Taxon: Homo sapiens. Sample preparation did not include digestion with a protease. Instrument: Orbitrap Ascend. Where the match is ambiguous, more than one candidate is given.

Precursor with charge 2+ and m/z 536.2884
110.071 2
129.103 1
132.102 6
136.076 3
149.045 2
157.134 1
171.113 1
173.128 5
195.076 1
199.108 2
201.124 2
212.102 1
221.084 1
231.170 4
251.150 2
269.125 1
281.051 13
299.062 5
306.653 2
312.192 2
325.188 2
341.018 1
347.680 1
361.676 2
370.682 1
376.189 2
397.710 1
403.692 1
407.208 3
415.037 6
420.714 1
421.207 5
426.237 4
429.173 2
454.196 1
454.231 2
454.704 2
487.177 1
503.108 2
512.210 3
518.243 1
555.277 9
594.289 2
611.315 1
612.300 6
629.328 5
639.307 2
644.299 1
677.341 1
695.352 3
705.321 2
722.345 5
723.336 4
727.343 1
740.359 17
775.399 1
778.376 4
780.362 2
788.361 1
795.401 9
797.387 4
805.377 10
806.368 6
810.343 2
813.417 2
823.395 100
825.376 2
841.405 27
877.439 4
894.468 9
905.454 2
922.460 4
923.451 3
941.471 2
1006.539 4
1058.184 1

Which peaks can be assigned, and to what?
132.102: y1+
231.170: y2+
199.108: b2+
312.192: b3+
426.237: b4+
555.277: b5+
612.300: b6+
740.359: b7+
841.405: b8+
594.289: b6-H2O+
722.345: b7-H2O+
723.336: b7-NH3+
823.395: b8-H2O+
922.460: b9-H2O+
923.451: b9-NH3+
171.113: a2+
173.128: int(TV-CO)
201.124: int(TV)
325.188: int(PIN)
429.173: int(NEGQ)
454.231: int(PINE)
639.307: int(PINEGQ)

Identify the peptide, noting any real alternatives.
  TPINEGQTVL 85%
  PLENTGQTVL 15%

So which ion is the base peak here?
m/z 823.395: b8-H2O+, the first 8 residues (TPINEGQT), charge 1+ after loss of water.

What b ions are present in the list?
b2, b3, b4, b5, b6, b7 and b8.

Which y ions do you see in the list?
y1 and y2.